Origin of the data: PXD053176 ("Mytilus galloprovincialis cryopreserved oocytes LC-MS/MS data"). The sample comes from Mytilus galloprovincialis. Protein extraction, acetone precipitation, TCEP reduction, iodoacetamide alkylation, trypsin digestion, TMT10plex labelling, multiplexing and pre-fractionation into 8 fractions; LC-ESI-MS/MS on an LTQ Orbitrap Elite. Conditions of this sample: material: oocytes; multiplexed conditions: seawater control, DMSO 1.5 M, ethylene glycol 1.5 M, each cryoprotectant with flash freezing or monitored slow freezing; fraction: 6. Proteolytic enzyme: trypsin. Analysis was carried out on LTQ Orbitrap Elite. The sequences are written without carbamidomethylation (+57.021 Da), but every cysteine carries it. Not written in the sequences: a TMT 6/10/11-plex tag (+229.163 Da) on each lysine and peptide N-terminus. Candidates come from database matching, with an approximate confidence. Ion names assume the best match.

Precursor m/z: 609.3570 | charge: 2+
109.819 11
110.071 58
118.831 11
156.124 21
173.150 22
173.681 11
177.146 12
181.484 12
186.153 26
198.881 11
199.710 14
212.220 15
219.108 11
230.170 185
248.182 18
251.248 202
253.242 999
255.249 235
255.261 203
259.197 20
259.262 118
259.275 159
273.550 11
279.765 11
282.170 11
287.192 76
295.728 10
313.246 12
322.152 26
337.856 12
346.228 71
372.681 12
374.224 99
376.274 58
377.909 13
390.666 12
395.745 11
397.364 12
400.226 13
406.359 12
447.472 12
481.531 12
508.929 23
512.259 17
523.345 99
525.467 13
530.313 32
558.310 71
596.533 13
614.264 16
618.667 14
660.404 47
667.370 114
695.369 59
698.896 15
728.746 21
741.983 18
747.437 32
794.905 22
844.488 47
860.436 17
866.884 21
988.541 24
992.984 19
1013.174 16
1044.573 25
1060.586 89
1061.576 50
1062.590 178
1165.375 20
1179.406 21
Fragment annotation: y1 at 376.274 | y2 at 523.345 | y3 at 660.404 | y4 at 747.437 | y5 at 844.488 | b1 at 287.192 | b2 at 374.224 | b4 at 558.310 | b5 at 695.369 | a1 at 259.197 | a2 at 346.228 | a4 at 530.313 | a5 at 667.370 | imm(H) at 110.071 | cleaved tag at 230.170
Match: GSPSHFK - confident
Mods: only the fixed ones
Chemical formula: C50[13C]8H90N12[15N]2O14
Monoisotopic mass: 1216.6970 Da
Bond coverage: 6 of 6
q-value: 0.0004
Protein match: VWFD domain-containing protein (MGAL_10B092382A, A0A8B6HNF8)
Organism: Mytilus galloprovincialis
Order taken from the database: none